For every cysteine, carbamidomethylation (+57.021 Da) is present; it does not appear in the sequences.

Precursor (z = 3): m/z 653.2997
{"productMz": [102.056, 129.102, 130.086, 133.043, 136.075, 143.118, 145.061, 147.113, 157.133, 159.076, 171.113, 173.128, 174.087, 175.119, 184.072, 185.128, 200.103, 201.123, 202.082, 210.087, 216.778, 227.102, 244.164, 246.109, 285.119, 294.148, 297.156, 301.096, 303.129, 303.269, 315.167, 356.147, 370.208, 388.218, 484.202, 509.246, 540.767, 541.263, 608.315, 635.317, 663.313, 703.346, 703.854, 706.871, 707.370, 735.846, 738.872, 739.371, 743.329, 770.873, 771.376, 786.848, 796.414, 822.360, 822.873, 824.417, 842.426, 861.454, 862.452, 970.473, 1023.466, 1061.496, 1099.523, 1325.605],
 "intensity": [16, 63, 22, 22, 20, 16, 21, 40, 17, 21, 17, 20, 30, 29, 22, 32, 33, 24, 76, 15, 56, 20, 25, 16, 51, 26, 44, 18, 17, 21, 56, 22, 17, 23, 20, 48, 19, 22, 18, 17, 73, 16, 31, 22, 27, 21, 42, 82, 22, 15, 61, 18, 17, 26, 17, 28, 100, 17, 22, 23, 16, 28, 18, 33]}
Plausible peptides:
1. NSIASCPEEQPHVGNYR, firm
Chemical formula: C81H124N26O29S
Monoisotopic mass: 1956.8748 Da
Explained intensity: 38%
Bond coverage: 11 of 16
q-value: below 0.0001
Protein: MAP/microtubule affinity-regulating kinase 4 (MARK4, Q96L34)
Protein's organism: Homo sapiens
Measured neutral mass: 1956.877 Da
Residues the ladder does not order: N1-S2, P7-E8, P11-H12, G14-Y16
Peak labels:
- 175.12: y1 +R
- 509.25: y4 +GNY
- 608.32: y5 +V
- 842.43: y7 +PH
- 970.47: y8 +Q
- 1099.52: y9 +E
- 663.31: y11^2+ +PE
- 743.33: y12^2+ +C
- 786.85: y13^2+ +S
- 822.36: y14^2+ +A
- 202.08: b2 +NS
- 315.17: b3 +I
- 541.26: y9-18^2+
- 184.07: b2-18
- 297.16: b3-18
- 174.09: a2
- 356.15: internal PEE
- 484.20: internal PEEQ
- 102.06: immonium E
- 133.04: immonium C(cam)
- 136.08: immonium Y

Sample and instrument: Species sampled: Homo sapiens. Sample details: material: brain tissue; clinical group: control. Enzymatic digestion was performed using trypsin. The instrument in this experiment was Q Exactive HF; ions were fragmented by HCD.